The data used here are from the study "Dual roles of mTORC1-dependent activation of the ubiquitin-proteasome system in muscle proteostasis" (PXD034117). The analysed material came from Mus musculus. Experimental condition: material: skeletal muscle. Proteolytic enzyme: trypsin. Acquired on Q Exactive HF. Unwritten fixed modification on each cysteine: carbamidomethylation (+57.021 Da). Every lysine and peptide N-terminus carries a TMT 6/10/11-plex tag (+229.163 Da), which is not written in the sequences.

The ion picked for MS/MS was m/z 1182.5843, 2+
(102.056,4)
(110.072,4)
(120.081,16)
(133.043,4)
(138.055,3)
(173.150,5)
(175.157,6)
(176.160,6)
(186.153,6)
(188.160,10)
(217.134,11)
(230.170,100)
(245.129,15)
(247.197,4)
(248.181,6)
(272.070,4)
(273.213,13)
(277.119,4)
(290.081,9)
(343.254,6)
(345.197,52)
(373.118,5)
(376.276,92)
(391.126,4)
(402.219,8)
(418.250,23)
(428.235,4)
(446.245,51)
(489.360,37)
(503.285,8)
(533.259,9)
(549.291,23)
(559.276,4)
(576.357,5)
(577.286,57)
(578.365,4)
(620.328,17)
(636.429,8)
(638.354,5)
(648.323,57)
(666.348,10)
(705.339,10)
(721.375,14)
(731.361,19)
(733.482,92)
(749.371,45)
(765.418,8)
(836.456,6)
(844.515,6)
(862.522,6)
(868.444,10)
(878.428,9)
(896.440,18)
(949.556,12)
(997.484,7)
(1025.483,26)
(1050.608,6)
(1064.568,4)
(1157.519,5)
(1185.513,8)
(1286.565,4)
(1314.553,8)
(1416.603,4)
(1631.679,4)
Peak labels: 230.170: cleaved tag | 733.482: y4 | 376.276: y1 | 648.323: b4 | 577.286: b3 | 345.197: b1 | 446.245: b2 | 749.371: b5 | 489.360: y2 | 1025.483: b7 | 418.250: a2 | 549.291: a3 | 731.361: b5-18 | 896.440: b6 | 620.328: a4 | 120.081: Imm-F | 245.129: internal PF | 721.375: a5 | 949.556: y6 | 217.134: internal PF-28 | 868.444: a6 | 878.428: b6-18 | 290.081: internal EC | 636.429: y3 | 1314.553: b9 | 1185.513: b8 | 997.484: a7 | 844.515: y5-18 | 862.522: y5 | 1050.608: y7 | 1157.519: a8 | 373.118: internal CET-18 | 428.235: b2-18 | 559.276: b3-18 | 391.126: internal CET | 1631.679: b12 | 133.043: Imm-C(cam) | 1286.565: a9 | 102.056: Imm-E | 272.070: internal EC-18 | 277.119: internal FE
Top hit: DTMATFECETSEPFIK
Confidence: confident, 99%
Next best: none
Bond coverage: 15 of 15 | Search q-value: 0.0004 | From protein: Titin (Ttn, A2ASS6) | Protein positions: 2195-2210